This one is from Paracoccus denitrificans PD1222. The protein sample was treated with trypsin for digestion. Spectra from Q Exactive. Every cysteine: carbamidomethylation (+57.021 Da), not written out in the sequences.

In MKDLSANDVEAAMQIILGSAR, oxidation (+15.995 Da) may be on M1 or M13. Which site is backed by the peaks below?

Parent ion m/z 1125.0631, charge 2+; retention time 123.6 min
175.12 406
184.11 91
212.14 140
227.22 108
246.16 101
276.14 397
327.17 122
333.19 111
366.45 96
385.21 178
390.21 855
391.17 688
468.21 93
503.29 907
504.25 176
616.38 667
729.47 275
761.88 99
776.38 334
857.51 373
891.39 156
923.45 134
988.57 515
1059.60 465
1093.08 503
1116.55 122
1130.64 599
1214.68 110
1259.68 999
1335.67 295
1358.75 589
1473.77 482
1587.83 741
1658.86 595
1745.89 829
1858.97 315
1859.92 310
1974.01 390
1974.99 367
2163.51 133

The ion evidence from y12 at 1259.68, y15 at 1587.83 and y17 at 1745.89 matches a modified M1 and not a modification on M13. The modification resides on M1; written in full, M(ox)KDLSANDVEAAMQIILGSAR.

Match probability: 99%
Labelled peaks:
1259.68  y12
503.29  y5
390.21  y4
1745.89  y17
1587.83  y15
391.17  b3
616.38  y6
1130.64  y11
1658.86  y16
1358.75  y13
988.57  y9
1093.08  parent-CH4SO^2
1473.77  y14
1059.60  y10
175.12  y1
276.14  b2
1974.01  y19
857.51  y8
776.38  b7
1858.97  y18
1859.92  b17
729.47  y7
504.25  b4
891.39  b8
212.14  b2-CH4SO
1116.55  parent-NH3^2
327.17  b3-CH4SO
333.19  y3
246.16  y2